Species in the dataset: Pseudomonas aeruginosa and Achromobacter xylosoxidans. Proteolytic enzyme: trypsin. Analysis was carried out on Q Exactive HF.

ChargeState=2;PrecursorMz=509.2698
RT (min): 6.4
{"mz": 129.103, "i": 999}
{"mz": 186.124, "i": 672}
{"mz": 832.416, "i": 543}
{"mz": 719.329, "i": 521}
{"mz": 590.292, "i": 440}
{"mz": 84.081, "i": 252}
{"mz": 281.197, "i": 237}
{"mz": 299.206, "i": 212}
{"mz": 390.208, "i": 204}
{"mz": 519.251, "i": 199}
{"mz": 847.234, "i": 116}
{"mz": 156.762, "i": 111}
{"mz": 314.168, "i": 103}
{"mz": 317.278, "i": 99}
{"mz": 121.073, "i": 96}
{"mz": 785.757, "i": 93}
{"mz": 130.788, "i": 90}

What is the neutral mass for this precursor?
1016.525 Da, calculated as (m/z − 1.00728) × 2.

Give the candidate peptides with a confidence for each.
GKLEAQ[+0.9840]SGAR (very strong)

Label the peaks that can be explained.
186.12  b2
832.42  y8
719.33  y7
590.29  y6
84.08  immonium K-NH3
281.20  b3-H2O
299.21  b3
390.21  y4
519.25  y5
314.17  int(LEA)

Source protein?
Uncharacterized protein (ALP65_01435, A0A241XP48, Pseudomonas aeruginosa), residues 50 to 59; the same sequence is also encoded elsewhere (other genes: 3).

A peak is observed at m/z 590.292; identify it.
The signal at m/z 590.292 corresponds to y6, namely the last 6 residues (AQSGAR), charge 1+.

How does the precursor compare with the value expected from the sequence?
Against the calculated m/z of 509.2698, the error is 0.0 ppm.